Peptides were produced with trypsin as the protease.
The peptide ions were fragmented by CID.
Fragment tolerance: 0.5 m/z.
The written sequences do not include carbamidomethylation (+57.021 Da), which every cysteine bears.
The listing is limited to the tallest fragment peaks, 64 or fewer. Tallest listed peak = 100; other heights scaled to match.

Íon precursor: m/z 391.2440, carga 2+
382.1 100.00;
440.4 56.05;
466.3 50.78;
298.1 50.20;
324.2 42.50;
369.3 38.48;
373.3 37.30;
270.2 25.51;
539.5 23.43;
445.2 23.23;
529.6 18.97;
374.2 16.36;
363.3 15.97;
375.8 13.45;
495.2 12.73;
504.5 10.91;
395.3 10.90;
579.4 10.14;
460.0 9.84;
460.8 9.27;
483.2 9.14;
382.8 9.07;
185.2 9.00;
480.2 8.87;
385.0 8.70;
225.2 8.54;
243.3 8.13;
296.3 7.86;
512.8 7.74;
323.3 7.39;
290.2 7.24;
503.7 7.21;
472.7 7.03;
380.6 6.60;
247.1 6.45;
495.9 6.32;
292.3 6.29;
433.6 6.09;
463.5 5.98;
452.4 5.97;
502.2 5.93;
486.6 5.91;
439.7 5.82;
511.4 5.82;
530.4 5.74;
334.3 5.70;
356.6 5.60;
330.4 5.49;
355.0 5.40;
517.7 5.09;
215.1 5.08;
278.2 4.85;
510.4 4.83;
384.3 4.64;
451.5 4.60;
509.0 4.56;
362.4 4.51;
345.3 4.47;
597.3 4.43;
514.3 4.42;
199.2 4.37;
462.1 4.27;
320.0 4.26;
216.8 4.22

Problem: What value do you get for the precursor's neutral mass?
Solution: With 1.00728 as the proton mass, (m/z − 1.00728) × 2 = 780.473 Da.

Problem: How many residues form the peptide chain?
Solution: It has 7 residues.

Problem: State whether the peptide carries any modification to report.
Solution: The answer is yes: a heavy SILAC label on R7.

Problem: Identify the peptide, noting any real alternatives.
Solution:
- EIVAALR[+10.0083] | near certain

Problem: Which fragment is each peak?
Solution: p-H2O²⁺ (382.1); y4 (440.4); b5-H2O (466.3); y2 (298.1); b3-H2O (324.2); y3 (369.3); y5 (539.5); b4-H2O (395.3); b6-H2O (579.4); y1 (185.2); b2-H2O (225.2); b2 (243.3); a2 (215.1); b6 (597.3)

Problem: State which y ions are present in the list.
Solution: y1, y2, y3, y4 and y5.